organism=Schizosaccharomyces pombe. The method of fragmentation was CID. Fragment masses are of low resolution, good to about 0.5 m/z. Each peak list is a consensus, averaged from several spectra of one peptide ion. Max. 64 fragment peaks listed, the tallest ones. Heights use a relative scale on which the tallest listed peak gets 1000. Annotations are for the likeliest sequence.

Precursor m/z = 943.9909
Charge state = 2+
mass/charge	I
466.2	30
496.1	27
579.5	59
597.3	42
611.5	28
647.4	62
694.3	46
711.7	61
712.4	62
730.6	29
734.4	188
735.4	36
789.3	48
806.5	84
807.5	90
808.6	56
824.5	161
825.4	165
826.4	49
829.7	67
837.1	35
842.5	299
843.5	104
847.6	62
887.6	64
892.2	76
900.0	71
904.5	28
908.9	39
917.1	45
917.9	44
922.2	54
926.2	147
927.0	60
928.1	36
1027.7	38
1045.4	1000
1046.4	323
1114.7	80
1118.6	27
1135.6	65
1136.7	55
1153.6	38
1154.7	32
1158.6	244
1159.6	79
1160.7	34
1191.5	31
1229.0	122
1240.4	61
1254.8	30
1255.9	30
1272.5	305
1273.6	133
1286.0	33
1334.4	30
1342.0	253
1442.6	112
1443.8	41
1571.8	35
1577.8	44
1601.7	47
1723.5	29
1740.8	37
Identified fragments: y5 at 647.4 | y6 at 734.4 | y7 at 847.6 | y9 at 1045.4 | y10 at 1158.6 | y11 at 1272.5 | y13 at 1442.6 | y14 at 1571.8 | b8 at 842.5 | b11 at 1153.6 | b15 at 1577.8 | b16 at 1740.8 | b6-18 at 597.3 | b7-17 at 712.4 | b8-18 at 824.5 | b8-17 at 825.4 | b11-18 at 1135.6 | y6 M+1 at 735.4 | b8-17 M+1 at 826.4 | b8 M+1 at 843.5 | y9 M+1 at 1046.4 | b11 M+1 at 1154.7 | y10 M+1 at 1159.6 | y11 M+1 at 1273.6
Potential peptides:
  TTIEGLNLPTLSSSYYK, probability 99%
Molecular formula: C85H135N19O29
Theoretical neutral mass: 1885.9673 Da
Cleavages seen: 10 of 16
Protein: Calcium permeable stress-gated cation channel 1 (SPAC2G11.09, Q09809)
Protein positions: 54-70
Order taken from the database: T1-I3, G5-L6, P9-T10, S13-Y15